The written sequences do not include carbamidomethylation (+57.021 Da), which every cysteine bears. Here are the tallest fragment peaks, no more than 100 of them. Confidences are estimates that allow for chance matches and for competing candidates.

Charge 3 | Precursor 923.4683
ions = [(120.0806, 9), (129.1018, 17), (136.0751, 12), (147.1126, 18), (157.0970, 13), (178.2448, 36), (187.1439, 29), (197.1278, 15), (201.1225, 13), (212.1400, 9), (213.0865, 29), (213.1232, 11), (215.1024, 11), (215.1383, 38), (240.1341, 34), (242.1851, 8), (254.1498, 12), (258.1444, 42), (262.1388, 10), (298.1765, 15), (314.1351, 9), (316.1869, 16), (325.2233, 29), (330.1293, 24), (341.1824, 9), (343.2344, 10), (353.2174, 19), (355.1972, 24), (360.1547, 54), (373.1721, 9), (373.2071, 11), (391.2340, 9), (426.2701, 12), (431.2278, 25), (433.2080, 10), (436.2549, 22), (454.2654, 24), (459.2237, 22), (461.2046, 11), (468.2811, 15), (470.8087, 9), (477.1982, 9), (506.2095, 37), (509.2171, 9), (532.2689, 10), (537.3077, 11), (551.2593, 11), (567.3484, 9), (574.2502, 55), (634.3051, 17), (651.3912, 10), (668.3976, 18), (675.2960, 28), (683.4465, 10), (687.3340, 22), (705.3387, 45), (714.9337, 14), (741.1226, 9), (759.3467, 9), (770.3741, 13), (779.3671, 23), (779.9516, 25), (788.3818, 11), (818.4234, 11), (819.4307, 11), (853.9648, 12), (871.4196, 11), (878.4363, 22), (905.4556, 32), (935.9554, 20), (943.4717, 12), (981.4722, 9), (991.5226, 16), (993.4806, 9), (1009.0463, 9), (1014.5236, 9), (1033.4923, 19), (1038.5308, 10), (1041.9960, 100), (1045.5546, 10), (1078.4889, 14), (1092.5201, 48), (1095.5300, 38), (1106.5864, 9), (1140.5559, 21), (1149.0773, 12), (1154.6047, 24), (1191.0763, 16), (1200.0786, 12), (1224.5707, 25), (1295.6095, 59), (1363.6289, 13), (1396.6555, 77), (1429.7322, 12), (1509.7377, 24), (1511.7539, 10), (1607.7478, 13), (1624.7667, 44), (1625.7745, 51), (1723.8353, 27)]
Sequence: VGTLTLTPDFVDITAEW[Trp->Kynurenin]SIAKDEDK, 0.90
Chemical formula: C123H194N28O44
Calculated monoisotopic mass: 2767.3804 Da
Precursor error: +1.0 ppm
Matched intensity: 64%
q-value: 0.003
Precursor neutral mass: 2767.383 Da
Order taken from the database: V1-G2, L4-L6, P8-D9, D22-E23
Matched peaks:
120.0806: imm. F
129.1018: a2
147.1126: y1
157.0970: b2
187.1439: TL-CO internal
197.1278: TL-H2O internal
201.1225: SI internal
213.0865: PD internal
215.1024: VD internal
215.1383: TL internal
240.1341: b3-H2O
258.1444: b3
262.1388: y2
298.1765: TLT-H2O internal
314.1351: TPD internal
316.1869: TLT internal
353.2174: b4-H2O
360.1547: PDF internal
373.1721: y3-H2O
373.2071: GTLT internal
454.2654: b5-H2O
459.2237: PDFV internal
461.2046: TPDF internal
477.1982: DFVD internal
506.2095: y4
567.3484: b6-H2O
574.2502: PDFVD internal
634.3051: y5
668.3976: b7-H2O
687.3340: y6-H2O
705.3387: y6
818.4234: y7
905.4556: y8
935.9554: y16^2
1041.9960: y18^2
1045.5546: b10
1092.5201: y19^2
1095.5300: y9
1140.5559: y20-NH3^2
1191.0763: y21-NH3^2
1224.5707: y10
1295.6095: y11
1396.6555: y12
1509.7377: y13
1607.7478: y14-NH3
1624.7667: y14
1625.7745: y14 isotope
1723.8353: y15

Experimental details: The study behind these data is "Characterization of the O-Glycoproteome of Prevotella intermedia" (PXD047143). The sample was sourced from Prevotella intermedia ATCC 25611 = DSM 20706. The sample: strain: ATCC 25611. Protease: trypsin. Mass spectrometer: Orbitrap Fusion Lumos.